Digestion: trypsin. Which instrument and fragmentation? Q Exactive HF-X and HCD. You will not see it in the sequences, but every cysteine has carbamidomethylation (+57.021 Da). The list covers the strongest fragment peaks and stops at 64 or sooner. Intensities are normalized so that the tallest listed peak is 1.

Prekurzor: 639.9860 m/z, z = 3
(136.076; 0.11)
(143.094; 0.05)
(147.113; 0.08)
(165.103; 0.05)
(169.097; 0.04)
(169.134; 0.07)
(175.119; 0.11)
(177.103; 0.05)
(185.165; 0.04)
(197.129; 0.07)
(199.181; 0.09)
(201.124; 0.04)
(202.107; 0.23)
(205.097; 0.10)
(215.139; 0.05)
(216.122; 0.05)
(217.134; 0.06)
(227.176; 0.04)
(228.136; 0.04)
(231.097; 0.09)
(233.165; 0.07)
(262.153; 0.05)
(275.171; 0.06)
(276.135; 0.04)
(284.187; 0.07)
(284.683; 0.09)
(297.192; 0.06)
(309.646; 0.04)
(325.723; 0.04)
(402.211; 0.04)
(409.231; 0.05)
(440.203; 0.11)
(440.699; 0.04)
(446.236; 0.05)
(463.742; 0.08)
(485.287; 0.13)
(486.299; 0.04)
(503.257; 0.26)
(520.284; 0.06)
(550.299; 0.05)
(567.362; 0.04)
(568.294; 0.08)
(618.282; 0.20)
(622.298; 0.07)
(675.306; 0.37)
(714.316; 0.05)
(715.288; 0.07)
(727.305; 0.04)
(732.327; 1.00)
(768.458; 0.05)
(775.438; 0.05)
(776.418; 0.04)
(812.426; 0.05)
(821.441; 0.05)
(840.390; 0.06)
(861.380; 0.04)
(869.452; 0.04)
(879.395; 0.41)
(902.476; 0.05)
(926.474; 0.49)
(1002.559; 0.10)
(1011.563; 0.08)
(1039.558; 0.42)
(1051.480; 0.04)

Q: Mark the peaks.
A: y_1 (147.11) | y_3 (275.17) | y_5 (446.24) | y_6 (503.26) | y_7 (618.28) | y_7^2 (309.65) | y_8 (675.31) | y_9 (732.33) | y_10 (879.40) | y_10^2 (440.20) | b_3 (297.19) | b_8 (812.43) | b_9 (869.45) | b_10 (926.47) | b_10^2 (463.74) | b_11 (1039.56) | b_11^2 (520.28) | y_2-NH3 (201.12) | b_6-H2O (550.30) | a_11 (1011.56) | internal-PA (169.10) | internal-FG-CO (177.10) | internal-FG (205.10) | internal-GGL (228.14)

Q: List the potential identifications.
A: KPAPSSPFGGLFGGN(+0.98)GGNGAK - very strong, 99%

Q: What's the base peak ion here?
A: The ion y_9 gives the peak at m/z 732.327; it corresponds to the last 9 residues (GGNGGNGAK), charge 1+.

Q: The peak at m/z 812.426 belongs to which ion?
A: The peak at m/z 812.426 is the ion b_8, which here means the first 8 residues (KPAPSSPF), charge 1+.